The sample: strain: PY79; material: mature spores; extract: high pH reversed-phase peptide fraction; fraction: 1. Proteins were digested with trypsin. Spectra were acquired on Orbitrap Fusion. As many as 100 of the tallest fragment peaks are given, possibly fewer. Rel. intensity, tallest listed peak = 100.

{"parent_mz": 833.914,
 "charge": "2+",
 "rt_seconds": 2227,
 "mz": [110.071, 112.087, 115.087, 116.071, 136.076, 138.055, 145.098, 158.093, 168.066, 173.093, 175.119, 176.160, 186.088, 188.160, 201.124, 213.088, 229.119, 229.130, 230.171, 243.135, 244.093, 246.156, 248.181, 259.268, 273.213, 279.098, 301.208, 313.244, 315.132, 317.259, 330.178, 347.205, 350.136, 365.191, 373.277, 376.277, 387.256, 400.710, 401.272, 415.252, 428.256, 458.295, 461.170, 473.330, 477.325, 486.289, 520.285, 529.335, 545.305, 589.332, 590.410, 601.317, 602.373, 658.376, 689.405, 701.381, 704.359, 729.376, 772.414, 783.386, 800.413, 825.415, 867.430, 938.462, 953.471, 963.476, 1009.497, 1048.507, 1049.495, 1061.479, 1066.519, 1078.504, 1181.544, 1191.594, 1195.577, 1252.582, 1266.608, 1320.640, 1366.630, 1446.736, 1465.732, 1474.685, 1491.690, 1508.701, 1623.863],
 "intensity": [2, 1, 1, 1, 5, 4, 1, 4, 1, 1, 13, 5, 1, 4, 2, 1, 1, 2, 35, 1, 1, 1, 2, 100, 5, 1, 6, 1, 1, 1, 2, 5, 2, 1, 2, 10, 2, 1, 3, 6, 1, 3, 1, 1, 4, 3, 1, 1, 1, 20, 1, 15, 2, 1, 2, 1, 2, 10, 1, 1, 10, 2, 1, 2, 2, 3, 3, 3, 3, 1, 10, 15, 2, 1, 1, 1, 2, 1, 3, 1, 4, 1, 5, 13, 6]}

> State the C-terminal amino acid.
The residue is arginine (R).

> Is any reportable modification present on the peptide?
Yes, the peptide has a TMT 6/10/11-plex tag on the N-terminus.

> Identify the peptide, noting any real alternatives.
1) [TMT6plex]-ANADQAYDLETAR [0.99]

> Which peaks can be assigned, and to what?
230.171 (tag ion); 589.332 (y(5)); 1078.504 (b(8)); 601.317 (b(4)); 175.119 (y(1)); 729.376 (b(5)); 1066.519 (y(9)); 800.413 (b(6)); 415.252 (b(2)); 301.208 (b(1)); 347.205 (y(3)); 136.076 (imm Y); 273.213 (a(1)); 158.093 (y(1)-17); 1049.495 (y(9)-17); 486.289 (b(3)); 1366.630 (y(12)); 1048.507 (y(9)-18); 458.295 (a(3)); 963.476 (b(7)); 938.462 (y(8)); 229.130 (y(2)-17); 1181.544 (y(10)); 704.359 (y(6)); 350.136 (int. AYD); 330.178 (y(3)-17); 387.256 (a(2)); 112.087 (imm R-17); 1061.479 (b(8)-17); 1191.594 (b(9)); 1252.582 (y(11)); 246.156 (y(2)); 783.386 (b(6)-17); 701.381 (a(5)); 867.430 (y(7)); 1320.640 (b(10)); 772.414 (a(6)); 315.132 (int. ADQ)

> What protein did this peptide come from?
Flotillin-like protein FloT (floT, O32076), residues 267 to 279.

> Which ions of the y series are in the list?
y1, y2, y3, y5, y6, y7, y8, y9, y10, y11 and y12.

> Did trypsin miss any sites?
It has none.

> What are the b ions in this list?
b1, b2, b3, b4, b5, b6, b7, b8, b9 and b10.